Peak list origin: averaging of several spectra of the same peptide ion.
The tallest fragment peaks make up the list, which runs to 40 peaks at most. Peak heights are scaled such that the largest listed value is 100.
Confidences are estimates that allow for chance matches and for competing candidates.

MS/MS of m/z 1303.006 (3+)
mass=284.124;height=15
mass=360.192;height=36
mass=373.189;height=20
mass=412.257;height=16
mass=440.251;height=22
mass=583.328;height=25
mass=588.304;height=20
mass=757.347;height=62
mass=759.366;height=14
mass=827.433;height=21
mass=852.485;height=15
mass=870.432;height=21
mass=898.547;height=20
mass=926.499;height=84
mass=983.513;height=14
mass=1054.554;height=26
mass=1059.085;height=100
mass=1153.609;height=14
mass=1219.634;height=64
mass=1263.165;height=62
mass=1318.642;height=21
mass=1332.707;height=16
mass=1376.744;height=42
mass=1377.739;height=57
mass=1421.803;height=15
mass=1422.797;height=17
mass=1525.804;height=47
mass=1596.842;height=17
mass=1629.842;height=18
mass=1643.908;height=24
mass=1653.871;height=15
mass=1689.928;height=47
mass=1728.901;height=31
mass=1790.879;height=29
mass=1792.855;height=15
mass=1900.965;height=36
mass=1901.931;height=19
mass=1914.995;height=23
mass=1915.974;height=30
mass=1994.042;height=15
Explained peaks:
757.347	y6
870.432	y7 +L
983.513	y8 +I
1054.554	y9 +A
1153.609	y10 +V
1525.804	y13 +PFQ
1596.842	y14 +A
412.257	b5
1629.842	b15
1728.901	b16 +V
1914.995	b17 +W
1994.042	b18-H2O
284.124	internal-PDA
373.189	internal-PFQ
1915.974	b17 isotope
Interpretation: VVAAAIEQNYDERGIVWPDAIAPFQVAILPMNMHK (90%)
Chemical formula: C178H276N46O49S2 | Calculated mass: 3905.9961 Da | Intensity explained: 31% | Order taken from the database: V1-A5, I6-I15, P18-I21, P23-Q25, P30-K35

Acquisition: The sample was prepared from Escherichia coli. The data were collected using HCD fragmentation.